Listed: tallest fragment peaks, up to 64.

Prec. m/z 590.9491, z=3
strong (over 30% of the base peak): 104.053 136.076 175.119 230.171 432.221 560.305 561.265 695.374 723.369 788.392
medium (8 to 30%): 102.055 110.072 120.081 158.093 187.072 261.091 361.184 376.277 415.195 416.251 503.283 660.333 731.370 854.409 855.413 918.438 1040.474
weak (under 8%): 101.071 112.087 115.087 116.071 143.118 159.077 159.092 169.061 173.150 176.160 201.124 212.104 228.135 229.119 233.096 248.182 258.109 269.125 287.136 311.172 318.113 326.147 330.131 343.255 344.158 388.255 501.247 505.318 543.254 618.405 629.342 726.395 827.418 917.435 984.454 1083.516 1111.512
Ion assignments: 175.12: y1 +R; 361.18: y3 +GE; 432.22: y4 +A; 561.27: y5 +E; 660.33: y6 +V; 731.37: y7 +A; 788.39: y8 +G; 917.44: y9 +E; 416.25: b1 +[TMT6plex]-W; 503.28: b2 +S; 560.31: b3 +G; 723.37: b4 +Y; 854.41: b5 +M; 1040.47: b7 +EG; 1111.51: b8 +A; 158.09: y1-NH3; 287.14: y2-NH3; 344.16: y3-NH3; 415.20: y4-NH3; 543.25: y5-H2O; 388.26: a1; 695.37: a4; 1083.52: a8; 159.08: internal-EG-CO; 169.06: internal-EG-H2O; 187.07: internal-EG; 201.12: internal-VE-CO; 228.14: internal-GAV; 229.12: internal-VE; 233.10: internal-ME-CO; 258.11: internal-EGA; 261.09: internal-ME; 318.11: internal-MEG; 102.06: Imm-E; 104.05: Imm-M; 112.09: Imm-R-NH3; 136.08: Imm-Y; 159.09: Imm-W; 230.17: tag ion
Proposed peptides:
  [TMT6plex]-WSGYMEGAVEAGER, 99%
Molecular formula: C74[13C]4H116N19[15N]O25S; Error: +0.5 ppm; Cleavages seen: 12 of 13; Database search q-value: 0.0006; Order not shown by the fragments: G12-E13

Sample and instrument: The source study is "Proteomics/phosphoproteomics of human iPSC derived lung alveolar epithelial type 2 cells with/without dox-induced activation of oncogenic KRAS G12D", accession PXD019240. The sample was sourced from Homo sapiens. Sample details: strain: iPSC line with NKX2-1 GFP and SFTPC tdTomato reporters; material: iPSC-derived alveolar epithelial type 2 cells; genotype: doxycycline-inducible KRAS G12D in AAVS1; extract: whole proteome; tmt mix: doxycycline vs vehicle. Enzyme used for proteolysis: trypsin. The instrument used was Q Exactive HF-X. Where isotope peaks gave a fragment's charge, it was converted to its singly charged m/z.